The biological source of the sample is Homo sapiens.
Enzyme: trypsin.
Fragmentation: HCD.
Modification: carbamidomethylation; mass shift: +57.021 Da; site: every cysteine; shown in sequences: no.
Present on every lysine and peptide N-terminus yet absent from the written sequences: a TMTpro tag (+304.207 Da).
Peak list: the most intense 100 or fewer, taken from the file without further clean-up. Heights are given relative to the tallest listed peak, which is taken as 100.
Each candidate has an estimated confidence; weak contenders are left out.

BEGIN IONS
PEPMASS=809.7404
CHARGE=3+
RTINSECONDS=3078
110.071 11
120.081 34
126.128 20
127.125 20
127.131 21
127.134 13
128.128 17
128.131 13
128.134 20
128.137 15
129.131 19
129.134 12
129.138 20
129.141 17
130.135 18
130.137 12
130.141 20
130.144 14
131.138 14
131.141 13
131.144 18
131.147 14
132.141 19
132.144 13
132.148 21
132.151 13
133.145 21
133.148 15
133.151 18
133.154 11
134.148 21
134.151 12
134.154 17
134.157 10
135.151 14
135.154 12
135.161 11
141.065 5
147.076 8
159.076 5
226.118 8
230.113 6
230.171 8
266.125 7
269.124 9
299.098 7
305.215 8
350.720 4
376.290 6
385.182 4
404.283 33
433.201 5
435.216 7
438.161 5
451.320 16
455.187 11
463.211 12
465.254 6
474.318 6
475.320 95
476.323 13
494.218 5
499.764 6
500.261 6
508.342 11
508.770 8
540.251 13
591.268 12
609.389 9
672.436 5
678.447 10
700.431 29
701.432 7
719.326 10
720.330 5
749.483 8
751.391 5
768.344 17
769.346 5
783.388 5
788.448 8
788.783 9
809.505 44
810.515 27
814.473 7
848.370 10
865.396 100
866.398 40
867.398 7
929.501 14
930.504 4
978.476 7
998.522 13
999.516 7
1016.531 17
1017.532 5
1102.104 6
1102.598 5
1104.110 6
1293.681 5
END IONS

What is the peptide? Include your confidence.
VAPQNDSFGTQLPPMHQQQ
Est. probability: 99%

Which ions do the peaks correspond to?
- y1, 147.076
- y4, 540.251
- y6, 768.344
- y7, 865.396
- y7^2+, 433.201
- y8, 978.476
- b1, 404.283
- b2, 475.320
- b4, 700.431
- b5, 814.473
- b6, 929.501
- b7, 1016.531
- y3-H2O, 385.182
- y7-NH3, 848.370
- b7-H2O, 998.522
- a1, 376.290
- a4, 672.436
- int(GT-H2O), 141.065
- int(GT), 159.076
- int(PQ), 226.118
- int(TQ), 230.113
- int(HQ), 266.125
- int(PQND), 455.187
- int(PPMH), 463.211
- int(PMHQ), 494.218
- int(PPMHQ), 591.268
- int(PPMHQQ), 719.326
- imm H, 110.071
- imm F, 120.081
- tag ion, 305.215
- tag reporter, 126.128
- tag reporter, 127.125
- tag reporter, 127.131
- tag reporter, 127.134
- tag reporter, 128.128
- tag reporter, 128.131
- tag reporter, 128.134
- tag reporter, 128.137
- tag reporter, 129.131
- tag reporter, 129.134
- tag reporter, 129.138
- tag reporter, 129.141
- tag reporter, 130.135
- tag reporter, 130.137
- tag reporter, 130.141
- tag reporter, 130.144
- tag reporter, 131.138
- tag reporter, 131.141
- tag reporter, 131.144
- tag reporter, 131.147
- tag reporter, 132.141
- tag reporter, 132.144
- tag reporter, 132.148
- tag reporter, 132.151
- tag reporter, 133.145
- tag reporter, 133.148
- tag reporter, 133.151
- tag reporter, 133.154
- tag reporter, 134.148
- tag reporter, 134.151
- tag reporter, 134.154
- tag reporter, 134.157
- tag reporter, 135.151
- tag reporter, 135.154
- tag reporter, 135.161
- b2 isotope, 476.323
- b4 isotope, 701.432
- int(PPMHQQ) isotope, 720.330
- y6 isotope, 769.346
- y7 isotope, 866.398
- y7 2nd isotope, 867.398
- b6 isotope, 930.504
- b7-H2O isotope, 999.516
- b7 isotope, 1017.532